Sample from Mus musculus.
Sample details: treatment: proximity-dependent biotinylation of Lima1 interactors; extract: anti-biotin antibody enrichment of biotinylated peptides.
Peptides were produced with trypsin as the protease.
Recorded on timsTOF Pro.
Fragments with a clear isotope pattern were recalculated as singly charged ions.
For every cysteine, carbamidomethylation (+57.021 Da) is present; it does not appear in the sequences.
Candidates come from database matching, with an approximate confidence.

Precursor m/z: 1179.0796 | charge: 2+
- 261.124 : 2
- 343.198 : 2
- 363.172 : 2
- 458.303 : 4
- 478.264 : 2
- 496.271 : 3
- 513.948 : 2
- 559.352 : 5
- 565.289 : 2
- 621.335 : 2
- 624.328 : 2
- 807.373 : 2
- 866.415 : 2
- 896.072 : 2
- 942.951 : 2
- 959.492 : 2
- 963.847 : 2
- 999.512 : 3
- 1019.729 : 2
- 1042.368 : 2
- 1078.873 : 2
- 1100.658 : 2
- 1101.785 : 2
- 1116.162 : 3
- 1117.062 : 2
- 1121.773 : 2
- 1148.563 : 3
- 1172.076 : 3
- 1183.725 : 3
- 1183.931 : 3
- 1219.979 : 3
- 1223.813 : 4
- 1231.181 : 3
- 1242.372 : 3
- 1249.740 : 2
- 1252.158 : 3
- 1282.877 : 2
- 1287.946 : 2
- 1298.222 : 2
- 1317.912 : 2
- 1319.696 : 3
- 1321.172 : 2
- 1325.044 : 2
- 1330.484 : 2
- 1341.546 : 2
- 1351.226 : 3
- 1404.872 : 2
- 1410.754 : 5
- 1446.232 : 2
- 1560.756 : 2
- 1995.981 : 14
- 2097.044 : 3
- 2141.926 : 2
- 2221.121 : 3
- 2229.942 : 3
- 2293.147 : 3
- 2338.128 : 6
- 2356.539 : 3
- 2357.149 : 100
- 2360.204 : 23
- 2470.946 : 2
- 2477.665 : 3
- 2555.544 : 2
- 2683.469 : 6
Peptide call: M(ox)LTPAFELTQDCDFLTVAIR
How sure: 0.90
Modified residues: oxidation on M1; Chemical formula: C104H165N25O33S2; Calculated mass: 2356.1443 Da; Cleavages seen: 5 of 19; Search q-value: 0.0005; From protein: Protein SHQ1 homolog (Shq1, Q7TMX5); Residues: 1-20; Organism: Mus musculus; Measured neutral mass: 2356.145 Da
Annotation:
- 261.124 : 2 "b2+"
- 343.198 : 2 "none"
- 363.172 : 2 "none"
- 458.303 : 4 "y4+"
- 478.264 : 2 "none"
- 496.271 : 3 "none"
- 513.948 : 2 "none"
- 559.352 : 5 "y5+"
- 565.289 : 2 "none"
- 621.335 : 2 "none"
- 624.328 : 2 "none"
- 807.373 : 2 "none"
- 866.415 : 2 "none"
- 896.072 : 2 "none"
- 942.951 : 2 "none"
- 959.492 : 2 "none"
- 963.847 : 2 "none"
- 999.512 : 3 "none"
- 1019.729 : 2 "none"
- 1042.368 : 2 "none"
- 1078.873 : 2 "none"
- 1100.658 : 2 "none"
- 1101.785 : 2 "none"
- 1116.162 : 3 "none"
- 1117.062 : 2 "none"
- 1121.773 : 2 "none"
- 1148.563 : 3 "b10+"
- 1172.076 : 3 "none"
- 1183.725 : 3 "none"
- 1183.931 : 3 "none"
- 1219.979 : 3 "none"
- 1223.813 : 4 "none"
- 1231.181 : 3 "none"
- 1242.372 : 3 "none"
- 1249.740 : 2 "none"
- 1252.158 : 3 "none"
- 1282.877 : 2 "none"
- 1287.946 : 2 "none"
- 1298.222 : 2 "none"
- 1317.912 : 2 "none"
- 1319.696 : 3 "none"
- 1321.172 : 2 "none"
- 1325.044 : 2 "none"
- 1330.484 : 2 "none"
- 1341.546 : 2 "none"
- 1351.226 : 3 "none"
- 1404.872 : 2 "none"
- 1410.754 : 5 "none"
- 1446.232 : 2 "none"
- 1560.756 : 2 "none"
- 1995.981 : 14 "y17+"
- 2097.044 : 3 "y18+"
- 2141.926 : 2 "none"
- 2221.121 : 3 "none"
- 2229.942 : 3 "none"
- 2293.147 : 3 "none"
- 2338.128 : 6 "none"
- 2356.539 : 3 "none"
- 2357.149 : 100 "p+"
- 2360.204 : 23 "none"
- 2470.946 : 2 "none"
- 2477.665 : 3 "none"
- 2555.544 : 2 "none"
- 2683.469 : 6 "none"